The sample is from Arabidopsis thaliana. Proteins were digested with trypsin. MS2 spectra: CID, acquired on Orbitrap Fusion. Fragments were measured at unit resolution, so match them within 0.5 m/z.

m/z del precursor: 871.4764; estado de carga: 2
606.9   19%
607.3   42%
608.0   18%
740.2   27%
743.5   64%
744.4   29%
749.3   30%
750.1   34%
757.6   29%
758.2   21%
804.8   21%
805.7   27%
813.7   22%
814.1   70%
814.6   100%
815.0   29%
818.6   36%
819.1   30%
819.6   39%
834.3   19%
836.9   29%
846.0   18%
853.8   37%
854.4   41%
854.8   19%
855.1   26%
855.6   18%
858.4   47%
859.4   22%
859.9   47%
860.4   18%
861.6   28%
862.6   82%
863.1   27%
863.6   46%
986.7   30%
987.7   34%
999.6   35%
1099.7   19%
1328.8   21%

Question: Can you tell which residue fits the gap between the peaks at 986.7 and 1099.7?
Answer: Observed difference: 113.0. Matching residue: leucine or isoleucine (L/I). Residue mass: 113.1.

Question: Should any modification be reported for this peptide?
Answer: No modification to report.

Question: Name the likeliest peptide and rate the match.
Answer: DEGIDLLKDKQALQR, near certain, 99%

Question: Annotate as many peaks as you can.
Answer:
ion	m/z
y10(2+)	607.3
y6	743.5
y6 13C	744.4
y14(2+)	814.1
y7	858.4
y7 13C	859.4
parent-H2O(2+)	862.6
y8	986.7
b9	999.6
y9	1099.7

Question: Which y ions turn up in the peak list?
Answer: y6, y7, y8, y9, y10 and y14.

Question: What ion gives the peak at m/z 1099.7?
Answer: The ion observed at m/z 1099.7 is y9. It represents the last 9 residues (LKDKQALQR), charge 1+.

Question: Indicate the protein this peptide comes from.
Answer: Heat shock 70 kDa protein 7, chloroplastic (HSP70-7, Q9LTX9), residues 318 to 332; number of other genes with the same peptide: 4.